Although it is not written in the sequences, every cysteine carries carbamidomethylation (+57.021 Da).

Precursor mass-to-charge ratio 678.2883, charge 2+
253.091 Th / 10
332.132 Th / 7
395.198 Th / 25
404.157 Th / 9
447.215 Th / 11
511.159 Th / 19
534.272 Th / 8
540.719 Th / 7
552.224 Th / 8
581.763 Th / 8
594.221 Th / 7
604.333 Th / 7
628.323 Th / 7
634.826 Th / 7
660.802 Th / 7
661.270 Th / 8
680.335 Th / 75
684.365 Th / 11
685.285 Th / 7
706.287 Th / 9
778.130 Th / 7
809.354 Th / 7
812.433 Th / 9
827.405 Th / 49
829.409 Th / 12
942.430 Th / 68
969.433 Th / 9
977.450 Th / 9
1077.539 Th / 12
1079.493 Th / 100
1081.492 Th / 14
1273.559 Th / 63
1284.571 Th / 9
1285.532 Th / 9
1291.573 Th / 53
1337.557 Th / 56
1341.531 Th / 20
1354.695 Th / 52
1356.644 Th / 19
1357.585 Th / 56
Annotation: y6+ 680.34, y7+ +F 827.41, y8+ +D 942.43, y9+ +H 1079.49, b4-H2O+ 511.16
Best match: EM(+15.99)HDFGLDGYR (confidence 99%)
Modifications: oxidation on M2; Formula: C58H82N16O20S; Mass error: +0.6 ppm; Backbone bonds with an ion: 4 of 10; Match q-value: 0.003; Protein match: Sperm acrosome membrane-associated protein 3 (Spaca3, Q9D9X8); Location: 104-114; Taxon: Mus musculus; Residues whose order the peaks leave open: E1-M2, G6-R11

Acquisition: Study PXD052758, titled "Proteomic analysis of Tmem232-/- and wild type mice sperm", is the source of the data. The material is from Mus musculus. Experimental condition: material: sperm from caudal epididymis; time: 8 weeks old; multiplexed genotypes: Tmem232 knockout and wild type. Enzymatic digestion was performed using trypsin. Acquisition instrument: timsTOF Pro. Multiply charged fragments may be listed at their singly charged m/z, since the data were charge-deconvoluted.